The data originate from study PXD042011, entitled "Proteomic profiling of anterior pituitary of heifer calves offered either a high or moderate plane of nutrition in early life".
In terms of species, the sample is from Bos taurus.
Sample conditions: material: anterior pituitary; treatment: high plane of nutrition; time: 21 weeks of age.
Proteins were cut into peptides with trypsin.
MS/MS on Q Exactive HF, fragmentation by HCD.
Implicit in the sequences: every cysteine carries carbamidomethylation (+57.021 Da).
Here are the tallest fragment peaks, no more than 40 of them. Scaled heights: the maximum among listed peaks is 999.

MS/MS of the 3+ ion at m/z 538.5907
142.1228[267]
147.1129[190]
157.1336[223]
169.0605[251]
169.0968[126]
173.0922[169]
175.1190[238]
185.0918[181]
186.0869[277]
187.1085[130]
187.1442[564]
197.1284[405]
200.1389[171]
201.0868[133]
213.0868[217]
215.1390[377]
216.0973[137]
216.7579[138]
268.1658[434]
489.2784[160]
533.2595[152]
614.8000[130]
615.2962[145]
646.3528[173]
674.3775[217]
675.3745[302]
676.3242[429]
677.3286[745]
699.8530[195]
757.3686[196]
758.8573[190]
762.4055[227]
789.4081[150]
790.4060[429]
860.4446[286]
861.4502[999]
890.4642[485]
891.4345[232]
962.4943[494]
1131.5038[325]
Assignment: PDAAKPEDWDDRAK [weak, 50%]
Precursor neutral mass: 1612.750 Da
Identified fragments: y1 at 147.1129 | y4 at 489.2784 | y9 at 1131.5038 | y13^2 at 758.8573 | b2 at 213.0868 | y2-18 at 200.1389 | a2 at 185.0918